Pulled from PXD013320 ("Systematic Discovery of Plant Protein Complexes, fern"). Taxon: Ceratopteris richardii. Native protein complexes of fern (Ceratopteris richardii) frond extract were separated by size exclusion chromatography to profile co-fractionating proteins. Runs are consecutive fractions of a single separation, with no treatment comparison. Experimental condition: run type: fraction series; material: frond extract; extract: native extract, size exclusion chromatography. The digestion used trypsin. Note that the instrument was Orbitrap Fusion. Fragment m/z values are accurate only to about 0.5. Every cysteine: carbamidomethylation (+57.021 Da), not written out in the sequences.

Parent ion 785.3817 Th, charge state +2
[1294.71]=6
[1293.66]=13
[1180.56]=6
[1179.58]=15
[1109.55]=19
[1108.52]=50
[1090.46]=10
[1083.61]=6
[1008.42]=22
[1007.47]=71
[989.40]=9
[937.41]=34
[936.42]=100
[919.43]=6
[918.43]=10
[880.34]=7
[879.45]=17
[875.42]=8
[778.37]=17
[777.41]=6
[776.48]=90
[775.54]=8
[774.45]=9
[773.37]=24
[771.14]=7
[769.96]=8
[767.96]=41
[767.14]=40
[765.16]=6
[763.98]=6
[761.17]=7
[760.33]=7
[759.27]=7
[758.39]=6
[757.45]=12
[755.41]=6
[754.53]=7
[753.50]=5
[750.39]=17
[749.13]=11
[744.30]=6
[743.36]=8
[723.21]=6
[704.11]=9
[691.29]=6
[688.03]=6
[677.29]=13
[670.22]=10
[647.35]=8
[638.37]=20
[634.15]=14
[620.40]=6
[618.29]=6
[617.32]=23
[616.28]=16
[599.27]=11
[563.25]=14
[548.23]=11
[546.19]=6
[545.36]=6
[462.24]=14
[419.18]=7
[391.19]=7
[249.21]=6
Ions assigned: {"y3": 419.18, "y4": 548.23, "y5": 677.29, "y6": 778.37, "y7": 879.45, "y8": 936.42, "y9": 1007.47, "y10": 1108.52, "y11": 1179.58, "y12": 1293.66, "y12²⁺": 647.35, "y13²⁺": 704.11, "b3": 391.19, "b4": 462.24, "b5": 563.25, "b7": 691.29, "y6-H2O": 760.33, "y8-H2O": 918.43, "y9-H2O": 989.40, "y10-H2O": 1090.46, "y12-H2O²⁺": 638.37, "b5-H2O": 545.36, "b6-H2O": 616.28, "b6-NH3": 617.32, "b9-H2O": 875.42, "a2": 249.21, "parent-H2O²⁺": 776.48, "b6-NH3 M+1": 618.29, "y7 M+1": 880.34, "y8 M+1": 937.41, "y9 M+1": 1008.42, "y10 M+1": 1109.55, "y11 M+1": 1180.56, "y12 M+1": 1294.71}
Assignment: YLNATAGTTEEMLR 0.99
Mods: none | Calculated mass: 1568.7505 Da | Error: -1.0 ppm | Share of listed intensity explained: 68% | Observed mass: 1568.749 Da | Order taken from the database: M12-R14